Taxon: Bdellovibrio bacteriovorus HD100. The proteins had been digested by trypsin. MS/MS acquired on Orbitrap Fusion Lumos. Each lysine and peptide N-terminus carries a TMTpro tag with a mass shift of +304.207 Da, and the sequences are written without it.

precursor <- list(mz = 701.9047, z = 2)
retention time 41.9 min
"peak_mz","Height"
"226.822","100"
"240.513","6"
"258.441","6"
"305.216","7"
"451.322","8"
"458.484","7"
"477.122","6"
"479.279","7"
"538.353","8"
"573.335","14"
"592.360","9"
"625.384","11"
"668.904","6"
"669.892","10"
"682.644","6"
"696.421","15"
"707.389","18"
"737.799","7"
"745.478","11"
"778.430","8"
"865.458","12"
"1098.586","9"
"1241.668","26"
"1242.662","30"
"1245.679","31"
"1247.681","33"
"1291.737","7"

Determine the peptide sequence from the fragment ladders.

The neutral mass of the precursor (m/z 701.9047, 2+) is 1401.795 Da.

Reading the y ions from the C-terminus, with water plus a proton (19.018) as the start:
y1 451.322: +432.304 = K(+304.21)
y2 538.353: +87.031 = S
y3 625.384: +87.031 = S
y4 696.421: +71.037 = A
Mass difference, last y ion to MH+: 706.38 = a stretch of undetermined residues

b series, N-terminal end first, starting from the mass of a proton (1.007):
b2 479.279: +478.272 = a gap that may be A + C, or S + S, after taking off the terminal +304.21 (this step gives no order)
b3 592.360: +113.081 = L/I
b4 707.389: +115.029 = D
b5 778.430: +71.041 = A
b6 865.458: +87.028 = S
Delta mass, final b ion to full peptide (MH+ minus water): 519.33 = a gap that may be K(+304.21) + S (this step gives no order)

That gives <gap 478.272>LDASSK; these steps do not settle the rest. L is written for L/I.

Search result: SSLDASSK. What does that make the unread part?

478.272: [+304.2071]-SS, 478.271 by calculation
The peptide's calculated mass is 1401.796 Da.

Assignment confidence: 99%
Identified fragments:
- cleaved tag, 305.216
- y1, 451.322
- b2, 479.279
- y2, 538.353
- b3, 592.360
- y3, 625.384
- y4, 696.421
- b4, 707.389
- b5, 778.430
- b6, 865.458